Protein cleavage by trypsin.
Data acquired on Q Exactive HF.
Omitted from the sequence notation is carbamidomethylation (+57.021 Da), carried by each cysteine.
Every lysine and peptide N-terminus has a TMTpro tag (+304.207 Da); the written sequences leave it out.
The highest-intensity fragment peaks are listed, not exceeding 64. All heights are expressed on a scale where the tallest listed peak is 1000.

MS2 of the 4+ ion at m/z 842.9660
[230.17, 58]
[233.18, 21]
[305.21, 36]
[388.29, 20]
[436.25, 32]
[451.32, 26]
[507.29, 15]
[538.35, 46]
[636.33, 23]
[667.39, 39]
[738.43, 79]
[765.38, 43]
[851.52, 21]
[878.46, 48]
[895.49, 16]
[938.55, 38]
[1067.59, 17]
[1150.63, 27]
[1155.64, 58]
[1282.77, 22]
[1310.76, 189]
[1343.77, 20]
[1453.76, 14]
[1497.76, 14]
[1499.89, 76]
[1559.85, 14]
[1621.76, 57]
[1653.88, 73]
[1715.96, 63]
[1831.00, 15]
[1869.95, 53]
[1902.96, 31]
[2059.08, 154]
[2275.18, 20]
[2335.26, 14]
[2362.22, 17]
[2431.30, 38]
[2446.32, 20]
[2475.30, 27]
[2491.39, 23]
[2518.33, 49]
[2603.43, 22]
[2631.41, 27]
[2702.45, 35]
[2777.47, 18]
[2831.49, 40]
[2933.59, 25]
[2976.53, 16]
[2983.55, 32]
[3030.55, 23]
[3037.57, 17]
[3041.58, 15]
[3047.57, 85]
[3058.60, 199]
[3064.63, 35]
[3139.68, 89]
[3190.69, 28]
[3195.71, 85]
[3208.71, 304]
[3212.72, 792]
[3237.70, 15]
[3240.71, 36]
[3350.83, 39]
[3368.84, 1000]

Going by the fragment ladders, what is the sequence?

From precursor m/z 842.9660 and charge 4+, the neutral mass comes to 3367.835 Da.

Reading the y ions from the C-terminus, with water plus a proton (19.018) as the start:
y1 451.32: +432.30 = K(+304.21)
y2 538.35: +87.03 = S
y3 667.39: +129.04 = E
y4 738.43: +71.04 = A
y5 851.52: +113.09 = L/I
y6 938.55: +87.03 = S
y7 1067.59: +129.04 = E
y8 1499.89: +432.30 = K(+304.21)
y10 1715.96: +216.07 = a gap that fits D + T, or E + S (order open)
y11 1831.00: +115.04 = D
y13 2059.08: +228.08 = a gap that fits M + P, or N + N (order open)
y14 2491.39: +432.31 = K(+304.21)
y 2933.59: +442.20 = an unassigned stretch
How far from the last y ion to MH+? 435.25 = M with the terminal +304.21

Start at 1.007 (a proton) and follow the b series from the N-terminus:
b1 436.25: +435.24 = M with the terminal +304.21
b2 507.29: +71.04 = A
b3 636.33: +129.04 = E
b4 765.38: +129.05 = E
b5 878.46: +113.08 = L/I
b6 1310.76: +432.30 = K(+304.21)
b 1653.88: +343.12 = an unassigned stretch
b 1869.95: +216.07 = a gap that fits D + T, or E + S (order open)
b 2431.30: +561.35 = a gap that fits E + K(+304.21) (order open)
b 2518.33: +87.03 = S
b 2631.41: +113.08 = L/I
b 2702.45: +71.04 = A
b 2831.49: +129.04 = E
Interval from the last b ion to the full peptide (MH+ less H2O): 519.34 = a gap that fits K(+304.21) + S (order open)

So far the sequence reads MAEELK<228.08>D<216.07>KESLAESK, with masses in place of the unread parts. Leu and Ile weigh the same, so both are written L.

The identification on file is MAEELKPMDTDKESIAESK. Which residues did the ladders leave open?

- PM: calculated 228.093, observed 228.08
- TD: calculated 216.075, observed 216.07
Total: 3367.836 Da calculated, 3367.835 Da from the precursor.

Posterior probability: 99%
Fragment matches: cleaved tag at 305.21; b1 at 436.25; y1 at 451.32; b2 at 507.29; y2 at 538.35; b3 at 636.33; y3 at 667.39; y4 at 738.43; b4 at 765.38; y5 at 851.52; b5 at 878.46; y6 at 938.55; y7 at 1067.59; a6 at 1282.77; b6 at 1310.76; y8 at 1499.89; b9 at 1653.88; y10 at 1715.96; y11 at 1831.00; b11 at 1869.95; y13 at 2059.08; b13 at 2431.30; y14 at 2491.39; b14 at 2518.33; a15 at 2603.43; b15 at 2631.41; b16 at 2702.45; b17 at 2831.49; y18 at 2933.59; p at 3368.84